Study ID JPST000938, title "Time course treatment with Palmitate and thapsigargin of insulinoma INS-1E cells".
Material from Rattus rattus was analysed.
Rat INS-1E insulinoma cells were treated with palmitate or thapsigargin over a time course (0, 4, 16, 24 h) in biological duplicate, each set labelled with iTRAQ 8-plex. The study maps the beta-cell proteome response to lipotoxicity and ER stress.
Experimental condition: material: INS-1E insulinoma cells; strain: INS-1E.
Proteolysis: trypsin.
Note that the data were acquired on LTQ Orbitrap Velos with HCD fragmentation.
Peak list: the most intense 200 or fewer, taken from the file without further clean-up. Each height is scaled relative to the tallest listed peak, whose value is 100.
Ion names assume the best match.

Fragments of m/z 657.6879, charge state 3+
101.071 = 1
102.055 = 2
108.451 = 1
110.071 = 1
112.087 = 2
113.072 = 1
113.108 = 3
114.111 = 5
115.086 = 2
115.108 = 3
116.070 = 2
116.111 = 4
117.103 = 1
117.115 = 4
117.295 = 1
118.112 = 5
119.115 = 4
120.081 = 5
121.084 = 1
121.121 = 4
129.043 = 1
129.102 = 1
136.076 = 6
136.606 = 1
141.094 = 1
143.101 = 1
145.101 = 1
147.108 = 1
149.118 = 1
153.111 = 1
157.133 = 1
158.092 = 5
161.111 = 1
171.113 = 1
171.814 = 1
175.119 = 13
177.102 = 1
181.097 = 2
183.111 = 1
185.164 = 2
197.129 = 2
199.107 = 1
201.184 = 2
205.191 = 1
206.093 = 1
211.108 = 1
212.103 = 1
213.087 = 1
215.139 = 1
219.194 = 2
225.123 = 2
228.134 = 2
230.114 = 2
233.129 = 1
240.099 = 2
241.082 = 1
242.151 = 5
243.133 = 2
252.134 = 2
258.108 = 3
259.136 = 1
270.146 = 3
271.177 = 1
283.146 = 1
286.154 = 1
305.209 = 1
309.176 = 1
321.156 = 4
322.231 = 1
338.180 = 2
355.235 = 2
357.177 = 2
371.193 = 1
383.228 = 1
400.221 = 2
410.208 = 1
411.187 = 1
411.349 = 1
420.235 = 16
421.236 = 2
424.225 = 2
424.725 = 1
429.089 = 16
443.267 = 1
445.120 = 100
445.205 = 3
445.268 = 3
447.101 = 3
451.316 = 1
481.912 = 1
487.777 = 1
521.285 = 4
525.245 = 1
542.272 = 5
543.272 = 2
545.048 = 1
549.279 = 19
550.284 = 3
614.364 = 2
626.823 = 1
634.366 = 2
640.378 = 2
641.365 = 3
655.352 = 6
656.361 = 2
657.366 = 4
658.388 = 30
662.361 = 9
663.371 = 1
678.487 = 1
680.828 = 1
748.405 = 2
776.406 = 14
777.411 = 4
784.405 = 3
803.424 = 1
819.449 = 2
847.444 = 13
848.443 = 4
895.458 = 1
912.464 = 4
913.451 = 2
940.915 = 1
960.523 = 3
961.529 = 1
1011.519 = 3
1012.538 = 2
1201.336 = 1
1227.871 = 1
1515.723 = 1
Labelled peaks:
immonium Q 101.071
immonium E 102.055
immonium R-NH3 112.087
tag reporter 113.108
tag reporter 114.111
tag reporter 115.108
tag reporter 116.111
tag reporter 117.103
tag reporter 117.115
tag reporter 118.112
tag reporter 119.115
tag reporter 121.121
immonium Y 136.076
y1-NH3 158.092
y1 175.119
y3(2+) 243.133
cleaved tag 305.209
y2-NH3 321.156
y2 338.180
int. EIN 357.177
int. QEL 371.193
b1 420.235
b1+i 421.236
a2 521.285
y4-NH3 525.245
y4 542.272
y4+i 543.272
b2 549.279
b2+i 550.284
a3 634.366
y5 655.352
y5+i 656.361
b3 662.361
b3+i 663.371
a4 748.405
b4 776.406
b4+i 777.411
y6 784.405
a5 819.449
b5 847.444
b5+i 848.443
y7 912.464
b6 960.523
b6+i 961.529
y8 1011.519
y8+i 1012.538
First choice: [iTRAQ8plex]-DEINALVQELGFYR [very high, 99%]
Modified residues: an iTRAQ 8-plex tag on the N-terminus
Chemical formula: C82[13C]7H139N22[15N]O27
Theoretical neutral mass: 1970.0416 Da
Error: +0.1 ppm
Share of listed intensity explained: 43%
Backbone bonds with an ion: 13 of 13
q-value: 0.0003
Neutral mass: 1970.042 Da